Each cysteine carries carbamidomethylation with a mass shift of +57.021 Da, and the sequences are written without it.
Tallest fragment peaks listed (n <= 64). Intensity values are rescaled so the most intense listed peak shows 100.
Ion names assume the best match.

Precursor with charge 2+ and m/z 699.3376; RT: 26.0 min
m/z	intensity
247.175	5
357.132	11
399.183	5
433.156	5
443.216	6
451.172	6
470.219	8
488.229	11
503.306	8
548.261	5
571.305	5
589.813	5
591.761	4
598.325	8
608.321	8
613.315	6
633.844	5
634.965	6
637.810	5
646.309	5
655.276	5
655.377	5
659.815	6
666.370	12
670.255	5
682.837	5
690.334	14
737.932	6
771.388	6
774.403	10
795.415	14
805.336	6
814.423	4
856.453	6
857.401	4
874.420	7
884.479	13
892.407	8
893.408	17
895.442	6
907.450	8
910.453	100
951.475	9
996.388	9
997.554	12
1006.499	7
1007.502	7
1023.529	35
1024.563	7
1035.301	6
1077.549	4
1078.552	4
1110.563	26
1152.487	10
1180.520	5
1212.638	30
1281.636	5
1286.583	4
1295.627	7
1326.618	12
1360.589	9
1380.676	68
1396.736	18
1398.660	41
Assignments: y5 (503.306) | y6 +Y (666.370) | y7 +E (795.415) | y8 +D (910.453) | y9 +L (1023.529) | y10 +S (1110.563) | y12 +DT (1326.618) | b5 (488.229) | b9 (996.388) | b11 +GV (1152.487) | y8-NH3 (893.408) | y9-NH3 (1006.499) | b4-H2O (357.132) | b5-H2O (470.219) | prec-H2O^2 (690.334) | y9-NH3 13C (1007.502)
Proposed sequence: ADTSLDEYTGVVK - near certain, 99%
Mods: none; Chemical formula: C60H96N14O24; Monoisotopic mass: 1396.6722 Da; Bond coverage: 9 of 12; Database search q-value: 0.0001; From protein: HRDC domain-containing protein (PDIGIT_LOCUS12038, A0A9W4XY21); Protein positions: 97-109; Organism: Periconia digitata

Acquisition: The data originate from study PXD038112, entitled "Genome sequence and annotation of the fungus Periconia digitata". This one is from Periconia digitata. Recorded for this sample: strain: Y3 (CNCM I-4278); material: mycelium. Protease for the digest: trypsin. Instrument | timsTOF Pro.